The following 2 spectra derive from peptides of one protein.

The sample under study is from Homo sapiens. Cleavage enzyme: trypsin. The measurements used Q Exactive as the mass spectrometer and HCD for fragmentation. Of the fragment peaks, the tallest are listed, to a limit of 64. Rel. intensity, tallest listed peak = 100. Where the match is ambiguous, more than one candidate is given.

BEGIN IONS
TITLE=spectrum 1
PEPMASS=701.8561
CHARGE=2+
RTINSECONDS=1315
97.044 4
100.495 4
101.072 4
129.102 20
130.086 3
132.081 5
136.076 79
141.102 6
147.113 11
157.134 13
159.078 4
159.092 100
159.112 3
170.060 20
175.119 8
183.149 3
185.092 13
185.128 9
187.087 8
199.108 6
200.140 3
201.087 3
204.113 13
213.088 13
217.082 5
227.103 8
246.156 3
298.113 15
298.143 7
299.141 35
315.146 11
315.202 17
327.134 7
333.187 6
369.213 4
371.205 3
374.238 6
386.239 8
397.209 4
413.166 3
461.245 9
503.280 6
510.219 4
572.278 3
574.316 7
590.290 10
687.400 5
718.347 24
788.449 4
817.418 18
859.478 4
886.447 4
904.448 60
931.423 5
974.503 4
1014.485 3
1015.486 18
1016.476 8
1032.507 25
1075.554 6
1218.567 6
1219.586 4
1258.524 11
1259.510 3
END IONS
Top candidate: ALWQSVQEQSAR
P(correct): 0.99
Peak assignments:
* 159.09 = imm W
* 904.45 = y_8
* 1032.51 = y_9
* 718.35 = y_6
* 817.42 = y_7
* 1015.49 = y_9-NH3
* 157.13 = a_2
* 315.15 = internal WQ
* 590.29 = y_5
* 461.25 = y_4
* 185.13 = b_2
* 175.12 = y_1
* 333.19 = y_3
* 101.07 = imm Q
* 886.45 = y_8-H2O
* 572.28 = y_5-H2O
* 246.16 = y_2
* 371.21 = b_3
* 1014.49 = y_9-H2O

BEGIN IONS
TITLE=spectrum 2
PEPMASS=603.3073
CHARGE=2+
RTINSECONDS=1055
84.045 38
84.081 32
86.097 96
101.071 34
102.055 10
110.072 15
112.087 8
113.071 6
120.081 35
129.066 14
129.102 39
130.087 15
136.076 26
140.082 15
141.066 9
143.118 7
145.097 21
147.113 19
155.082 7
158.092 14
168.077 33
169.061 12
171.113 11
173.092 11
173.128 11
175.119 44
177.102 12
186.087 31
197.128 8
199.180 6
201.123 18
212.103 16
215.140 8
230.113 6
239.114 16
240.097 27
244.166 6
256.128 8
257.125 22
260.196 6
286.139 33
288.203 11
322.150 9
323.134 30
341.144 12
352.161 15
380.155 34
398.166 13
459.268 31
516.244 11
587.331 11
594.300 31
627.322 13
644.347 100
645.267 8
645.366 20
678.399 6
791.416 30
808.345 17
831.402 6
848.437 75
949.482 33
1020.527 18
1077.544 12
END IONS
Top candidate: QGATGFGQGNIR
P(correct): 0.99
Peak assignments:
* 644.35 = y_6
* 86.10 = imm L/I
* 848.44 = y_8
* 175.12 = y_1
* 84.05 = imm Q-NH3
* 120.08 = imm F
* 101.07 = a_1
* 949.48 = y_9
* 168.08 = b_2-H2O
* 459.27 = y_4
* 186.09 = b_2
* 594.30 = parent-H2O^2
* 791.42 = y_7
* 240.10 = b_3-NH3
* 257.13 = b_3
* 145.10 = internal AT-CO
* 1020.53 = y_10
* 239.11 = b_3-H2O
* 212.10 = internal GAT-H2O
* 129.07 = internal GA
* 158.09 = a_2
* 627.32 = y_6-NH3
* 398.17 = b_5-NH3
* 169.06 = b_2-NH3
* 341.14 = b_4-NH3
* 1077.54 = y_11
* 587.33 = y_5
* 288.20 = y_2
* 173.09 = internal AT
* 112.09 = imm R-NH3
* 155.08 = internal AT-H2O
* 230.11 = internal GAT

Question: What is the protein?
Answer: 4-hydroxyphenylpyruvate dioxygenase-like protein (HPDL, Q96IR7).

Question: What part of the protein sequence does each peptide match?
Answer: QGATGFGQGNIR (344-355), ALWQSVQEQSAR (356-367).

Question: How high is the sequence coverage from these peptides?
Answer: 24 of 371 residues covered (6%).